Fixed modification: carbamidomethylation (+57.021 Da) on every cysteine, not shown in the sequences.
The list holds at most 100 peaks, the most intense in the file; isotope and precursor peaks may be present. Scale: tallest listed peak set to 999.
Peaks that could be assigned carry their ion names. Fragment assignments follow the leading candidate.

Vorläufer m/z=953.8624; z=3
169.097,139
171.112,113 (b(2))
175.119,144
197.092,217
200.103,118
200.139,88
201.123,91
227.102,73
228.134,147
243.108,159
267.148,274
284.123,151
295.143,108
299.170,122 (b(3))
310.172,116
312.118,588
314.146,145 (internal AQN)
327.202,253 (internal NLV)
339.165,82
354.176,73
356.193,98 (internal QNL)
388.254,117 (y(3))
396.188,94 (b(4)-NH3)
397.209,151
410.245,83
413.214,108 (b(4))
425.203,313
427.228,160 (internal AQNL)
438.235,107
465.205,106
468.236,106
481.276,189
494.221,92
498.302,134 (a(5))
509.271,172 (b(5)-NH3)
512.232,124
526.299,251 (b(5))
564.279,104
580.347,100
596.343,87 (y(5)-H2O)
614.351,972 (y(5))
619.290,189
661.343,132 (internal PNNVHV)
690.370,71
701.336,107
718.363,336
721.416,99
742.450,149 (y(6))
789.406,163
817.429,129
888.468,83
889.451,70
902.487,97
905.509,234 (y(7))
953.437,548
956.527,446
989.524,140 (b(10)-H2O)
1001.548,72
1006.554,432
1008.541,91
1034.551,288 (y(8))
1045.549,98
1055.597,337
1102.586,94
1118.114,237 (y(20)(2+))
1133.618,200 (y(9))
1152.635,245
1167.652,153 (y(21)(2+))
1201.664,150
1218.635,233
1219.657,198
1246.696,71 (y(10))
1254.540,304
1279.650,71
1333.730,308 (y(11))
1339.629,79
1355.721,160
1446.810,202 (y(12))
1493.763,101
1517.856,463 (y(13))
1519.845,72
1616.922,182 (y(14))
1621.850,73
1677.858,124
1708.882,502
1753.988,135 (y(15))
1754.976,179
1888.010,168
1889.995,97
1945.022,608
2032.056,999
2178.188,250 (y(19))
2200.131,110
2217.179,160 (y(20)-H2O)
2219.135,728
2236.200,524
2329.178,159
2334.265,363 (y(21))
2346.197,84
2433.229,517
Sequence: VAQNLVGPNNVHVALSLVEYKPELQK - near certain
Modifications: none; Elemental formula: C129H211N35O38; Theoretical neutral mass: 2858.5654 Da; Precursor error: -0.0 ppm; Matched intensity: 32%; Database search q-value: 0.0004; Protein match: Structural maintenance of chromosomes protein (Smc2, A0A9J7JAN7); Measured neutral mass: 2858.565 Da; Order not shown by the fragments: V1-A2, P8-V11, P22-E23, L24-K26

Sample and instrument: Source species: Cricetulus griseus. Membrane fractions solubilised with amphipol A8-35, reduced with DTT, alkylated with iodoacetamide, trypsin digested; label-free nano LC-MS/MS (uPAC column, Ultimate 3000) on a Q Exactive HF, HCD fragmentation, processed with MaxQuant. Recorded for this sample: strain: CHO cells; material: cells; extract: membrane fraction. Protease used: trypsin. Acquisition instrument: Q Exactive HF. Fragments with a clear isotope pattern were recalculated as singly charged ions.